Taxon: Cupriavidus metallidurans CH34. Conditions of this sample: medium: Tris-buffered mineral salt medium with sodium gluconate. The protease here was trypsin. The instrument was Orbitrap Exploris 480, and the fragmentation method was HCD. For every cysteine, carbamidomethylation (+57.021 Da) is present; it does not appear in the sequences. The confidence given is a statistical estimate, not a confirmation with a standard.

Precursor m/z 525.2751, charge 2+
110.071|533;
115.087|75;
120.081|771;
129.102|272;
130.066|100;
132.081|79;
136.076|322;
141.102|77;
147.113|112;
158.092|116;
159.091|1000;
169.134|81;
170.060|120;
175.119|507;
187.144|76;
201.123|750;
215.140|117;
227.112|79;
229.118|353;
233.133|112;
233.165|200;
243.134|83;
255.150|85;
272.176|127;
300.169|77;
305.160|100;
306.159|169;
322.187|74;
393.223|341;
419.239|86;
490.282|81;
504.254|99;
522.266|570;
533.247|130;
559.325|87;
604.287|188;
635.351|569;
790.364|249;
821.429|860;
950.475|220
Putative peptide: VEWLEAFR (confident, 99%)
Modifications: none
Formula: C50H72N12O13
Monoisotopic mass: 1048.5342 Da
Error: +1.4 ppm
Explained intensity: 67%
Bond coverage: 7 of 7
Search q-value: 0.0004
From protein: Activator of Hsp90 ATPase homologue 1/2-like C-terminal domain-containing protein (Rmet_0702, Q1LQI8)
Location: 78-85
Identified fragments:
110.071|533 [n/a];
115.087|75 [n/a];
120.081|771 [imm. F];
129.102|272 [n/a];
130.066|100 [n/a];
132.081|79 [n/a];
136.076|322 [n/a];
141.102|77 [n/a];
147.113|112 [n/a];
158.092|116 [y1-NH3];
159.091|1000 [imm. W];
169.134|81 [n/a];
170.060|120 [n/a];
175.119|507 [y1];
187.144|76 [n/a];
201.123|750 [a2];
215.140|117 [int(LE-CO)];
227.112|79 [n/a];
229.118|353 [b2];
233.133|112 [n/a];
233.165|200 [n/a];
243.134|83 [int(LE)];
255.150|85 [n/a];
272.176|127 [int(WL-CO)];
300.169|77 [int(WL)];
305.160|100 [y2-NH3];
306.159|169 [n/a];
322.187|74 [y2];
393.223|341 [y3];
419.239|86 [n/a];
490.282|81 [n/a];
504.254|99 [y4-H2O];
522.266|570 [y4];
533.247|130 [n/a];
559.325|87 [n/a];
604.287|188 [n/a];
635.351|569 [y5];
790.364|249 [n/a];
821.429|860 [y6];
950.475|220 [y7]